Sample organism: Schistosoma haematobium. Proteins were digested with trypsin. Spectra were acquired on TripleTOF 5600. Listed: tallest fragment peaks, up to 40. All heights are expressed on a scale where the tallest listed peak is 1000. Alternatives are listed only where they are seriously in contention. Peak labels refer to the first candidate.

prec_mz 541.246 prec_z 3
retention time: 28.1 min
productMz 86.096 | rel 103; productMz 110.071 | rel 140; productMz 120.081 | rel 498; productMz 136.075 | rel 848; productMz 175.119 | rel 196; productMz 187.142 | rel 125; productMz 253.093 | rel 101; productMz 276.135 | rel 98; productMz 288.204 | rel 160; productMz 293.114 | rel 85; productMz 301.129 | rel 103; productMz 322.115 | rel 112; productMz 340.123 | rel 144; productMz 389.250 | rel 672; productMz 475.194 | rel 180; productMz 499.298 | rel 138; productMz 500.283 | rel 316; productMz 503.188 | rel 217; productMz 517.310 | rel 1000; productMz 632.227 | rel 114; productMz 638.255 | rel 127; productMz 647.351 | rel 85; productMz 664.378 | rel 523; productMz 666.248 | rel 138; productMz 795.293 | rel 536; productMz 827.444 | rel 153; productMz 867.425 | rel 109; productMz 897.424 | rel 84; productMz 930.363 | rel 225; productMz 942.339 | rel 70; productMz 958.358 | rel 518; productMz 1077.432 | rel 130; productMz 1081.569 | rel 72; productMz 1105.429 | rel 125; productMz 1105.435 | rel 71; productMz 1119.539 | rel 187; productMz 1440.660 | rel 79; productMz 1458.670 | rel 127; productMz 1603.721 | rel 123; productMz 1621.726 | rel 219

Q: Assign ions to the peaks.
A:
mz,ion
175.119,y1
288.204,y2
389.250,y3
517.310,y4
664.378,y5
827.444,y6
1119.539,y8
1458.670,y11
503.188,b4
666.248,b5
795.293,b6
958.358,b7
1105.429,b8
499.298,y4-H2O
500.283,y4-NH3
647.351,y5-NH3
1440.660,y11-H2O
475.194,a4
638.255,a5
930.363,a7
1077.432,a8
1621.726,precursor
253.093,internal-DH
276.135,internal-FQ
293.114,internal-YE
301.129,internal-HY
322.115,internal-SDH-H2O
340.123,internal-SDH
86.096,imm. L/I
110.071,imm. H
120.081,imm. F
136.075,imm. Y

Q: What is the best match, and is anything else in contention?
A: YSDHYEYFQTIR (99%)